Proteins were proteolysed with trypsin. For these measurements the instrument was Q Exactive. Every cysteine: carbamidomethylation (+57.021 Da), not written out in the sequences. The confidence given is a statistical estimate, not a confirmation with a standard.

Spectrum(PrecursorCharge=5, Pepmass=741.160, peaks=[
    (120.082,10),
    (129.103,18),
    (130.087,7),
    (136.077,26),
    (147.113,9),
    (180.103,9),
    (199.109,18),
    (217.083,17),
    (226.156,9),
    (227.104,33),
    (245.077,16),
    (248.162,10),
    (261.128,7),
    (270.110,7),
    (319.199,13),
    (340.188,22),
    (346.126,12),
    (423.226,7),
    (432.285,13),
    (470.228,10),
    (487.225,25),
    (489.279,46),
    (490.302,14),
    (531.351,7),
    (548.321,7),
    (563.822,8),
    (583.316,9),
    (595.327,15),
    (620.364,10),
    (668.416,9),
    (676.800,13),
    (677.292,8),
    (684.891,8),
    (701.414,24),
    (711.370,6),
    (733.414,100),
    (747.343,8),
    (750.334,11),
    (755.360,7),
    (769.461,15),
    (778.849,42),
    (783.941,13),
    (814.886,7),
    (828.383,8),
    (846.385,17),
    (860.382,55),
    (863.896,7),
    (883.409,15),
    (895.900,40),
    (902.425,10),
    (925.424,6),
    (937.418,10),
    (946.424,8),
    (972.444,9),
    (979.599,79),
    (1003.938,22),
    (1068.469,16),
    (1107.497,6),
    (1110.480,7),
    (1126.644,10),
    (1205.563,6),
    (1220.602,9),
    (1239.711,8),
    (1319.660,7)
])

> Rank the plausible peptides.
KPEDIGAGDQGHM[Oxidation]FGYATDETPELM[Oxidation]PLTHVLATK (0.99)

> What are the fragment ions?
- 120.082: Imm-F
- 129.103: y1-18
- 130.087: y1-17
- 136.077: Imm-Y
- 147.113: y1
- 199.109: int(TP)
- 217.083: int(TD)
- 226.156: b2
- 227.104: b4-17^2+
- 245.077: int(ED)
- 248.162: y2
- 261.128: int(LM[Oxidation])
- 319.199: y3
- 340.188: int(PEL)
- 346.126: int(TDE)
- 432.285: y4
- 470.228: b4
- 487.225: int(PELM[Oxidation])
- 489.279: y13^3+
- 490.302: y9^2+
- 531.351: y5
- 548.321: int(PLTHV)
- 563.822: y10^2+
- 583.316: b5
- 620.364: y11^2+
- 668.416: y6
- 676.800: b13^2+
- 684.891: y12^2+
- 701.414: y13-64^2+
- 711.370: b7
- 733.414: y13^2+
- 750.334: b14^2+
- 769.461: y7
- 778.849: b15^2+
- 783.941: y14^2+
- 860.382: b16^2+
- 883.409: b9
- 895.900: b17^2+
- 937.418: b18-18^2+
- 946.424: b18^2+
- 979.599: y9
- 1003.938: b19^2+
- 1068.469: b20^2+
- 1110.480: b21-17^2+
- 1126.644: y10
- 1205.563: b12
- 1239.711: y11

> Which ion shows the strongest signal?
What appears at m/z 733.414 is y13^2+, namely the last 13 residues (PELMPLTHVLATK), charge 2+.

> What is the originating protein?
S-adenosylmethionine synthase 3 (METK3, Q9SJL8), residues 114 to 147.

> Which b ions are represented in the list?
b2, b4, b5, b7, b9, b12, b13, b14, b15, b16, b17, b18, b19 and b20.